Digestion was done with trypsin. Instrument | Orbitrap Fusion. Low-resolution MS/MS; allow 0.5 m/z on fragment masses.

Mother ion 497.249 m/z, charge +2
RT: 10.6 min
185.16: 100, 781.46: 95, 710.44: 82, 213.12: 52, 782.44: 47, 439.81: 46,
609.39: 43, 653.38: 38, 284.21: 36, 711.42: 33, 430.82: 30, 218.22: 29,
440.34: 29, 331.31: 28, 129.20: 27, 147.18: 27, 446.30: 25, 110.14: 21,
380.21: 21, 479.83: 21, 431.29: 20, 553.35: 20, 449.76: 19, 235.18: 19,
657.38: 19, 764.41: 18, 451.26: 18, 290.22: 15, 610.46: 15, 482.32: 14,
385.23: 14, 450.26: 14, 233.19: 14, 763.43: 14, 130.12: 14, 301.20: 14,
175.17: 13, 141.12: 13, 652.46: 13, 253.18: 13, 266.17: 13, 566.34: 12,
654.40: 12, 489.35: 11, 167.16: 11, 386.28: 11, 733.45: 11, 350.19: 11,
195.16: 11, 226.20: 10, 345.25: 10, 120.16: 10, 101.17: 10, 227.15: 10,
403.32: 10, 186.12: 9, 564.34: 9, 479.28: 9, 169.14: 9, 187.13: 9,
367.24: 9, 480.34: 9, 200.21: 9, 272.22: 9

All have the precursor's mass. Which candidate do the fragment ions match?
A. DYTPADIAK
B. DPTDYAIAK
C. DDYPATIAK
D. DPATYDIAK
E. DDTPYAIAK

D.

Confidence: 99%
Annotated peaks:
mz,ion
147.18,y1
218.22,y2
331.31,y3
446.30,y4
609.39,y5
710.44,y6
781.46,y7
439.81,y8^2
213.12,b2
284.21,b3
385.23,b4
129.20,y1-18
200.21,y2-18
763.43,y7-18
764.41,y7-17
195.16,b2-18
266.17,b3-18
367.24,b4-18
185.16,a2
610.46,y5 M+1
711.42,y6 M+1
782.44,y7 M+1